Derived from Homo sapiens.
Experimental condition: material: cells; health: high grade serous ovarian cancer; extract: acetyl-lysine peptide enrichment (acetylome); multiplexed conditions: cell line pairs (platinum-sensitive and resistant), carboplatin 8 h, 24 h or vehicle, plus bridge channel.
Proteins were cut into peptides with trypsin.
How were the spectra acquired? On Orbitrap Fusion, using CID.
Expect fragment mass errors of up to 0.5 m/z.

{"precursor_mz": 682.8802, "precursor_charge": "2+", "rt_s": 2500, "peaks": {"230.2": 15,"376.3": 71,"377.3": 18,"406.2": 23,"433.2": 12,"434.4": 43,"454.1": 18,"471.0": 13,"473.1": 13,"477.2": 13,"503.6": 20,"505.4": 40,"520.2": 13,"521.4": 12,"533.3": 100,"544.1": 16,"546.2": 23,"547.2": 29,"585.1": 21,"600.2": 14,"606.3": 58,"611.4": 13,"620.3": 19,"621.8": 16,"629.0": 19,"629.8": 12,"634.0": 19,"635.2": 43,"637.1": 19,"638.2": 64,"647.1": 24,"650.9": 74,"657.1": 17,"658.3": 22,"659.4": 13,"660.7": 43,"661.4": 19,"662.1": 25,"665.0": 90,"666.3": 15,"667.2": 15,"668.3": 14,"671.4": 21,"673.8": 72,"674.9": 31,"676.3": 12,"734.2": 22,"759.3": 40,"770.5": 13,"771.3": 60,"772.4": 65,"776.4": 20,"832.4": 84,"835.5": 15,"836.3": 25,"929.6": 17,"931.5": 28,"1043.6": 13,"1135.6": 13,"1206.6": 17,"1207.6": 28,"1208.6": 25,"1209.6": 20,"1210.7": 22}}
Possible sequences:
1. (tmt)-GFVPEK(ac)NFR: 0.98
Mods: a TMT 6/10/11-plex tag on the N-terminus and acetylation on K6; Chemical formula: C61[13C]4H98N15[15N]O16; Monoisotopic mass: 1363.7451 Da; Precursor mass error: +0.5 ppm; Intensity explained: 28%; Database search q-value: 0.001; Protein's organism: Homo sapiens; Measured neutral mass: 1363.746 Da; Residues whose order the peaks leave open: G1-F2, P4-E5, F8-R9
Matched peaks: 606.3 (y4), 832.4 (y6), 931.5 (y7), 434.4 (b2), 533.3 (b3), 759.3 (b5), 929.6 (b6), 1043.6 (b7), 406.2 (a2), 505.4 (a3), 673.8 (prec-H2O²⁺)